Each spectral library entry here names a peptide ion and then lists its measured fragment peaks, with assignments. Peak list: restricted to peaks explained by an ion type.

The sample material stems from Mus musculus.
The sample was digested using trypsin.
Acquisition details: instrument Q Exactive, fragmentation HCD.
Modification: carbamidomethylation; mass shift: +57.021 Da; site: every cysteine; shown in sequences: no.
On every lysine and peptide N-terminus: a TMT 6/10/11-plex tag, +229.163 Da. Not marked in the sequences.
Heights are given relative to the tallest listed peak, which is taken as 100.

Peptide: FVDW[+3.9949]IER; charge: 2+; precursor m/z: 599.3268
(102.056 6%) [Imm-E]
(112.087 8%) [Imm-R-17]
(120.081 8%) [Imm-F]
(157.109 5%) [y1-18]
(158.093 16%) [y1-17]
(175.119 100%) [y1]
(215.103 3%) [VD internal]
(215.139 3%) [IE-28 internal]
(230.170 70%) [whole tag]
(243.134 4%) [IE internal]
(287.136 14%) [y2-17]
(304.163 8%) [y2]
(306.109 9%) [DW[+3.9949] internal]
(349.244 17%) [a1]
(377.239 39%) [b1]
(400.220 3%) [y3-17]
(405.178 4%) [VDW[+3.9949] internal]
(417.245 4%) [y3]
(448.313 7%) [a2]
(476.308 29%) [b2]
(590.294 38%) [y4-17]
(591.335 59%) [b3]
(607.320 56%) [y4]
(722.348 5%) [y5]
(781.409 33%) [b4]
(821.417 6%) [y6]
(866.500 6%) [a5]
(894.496 7%) [b5]
Match confidence: 90%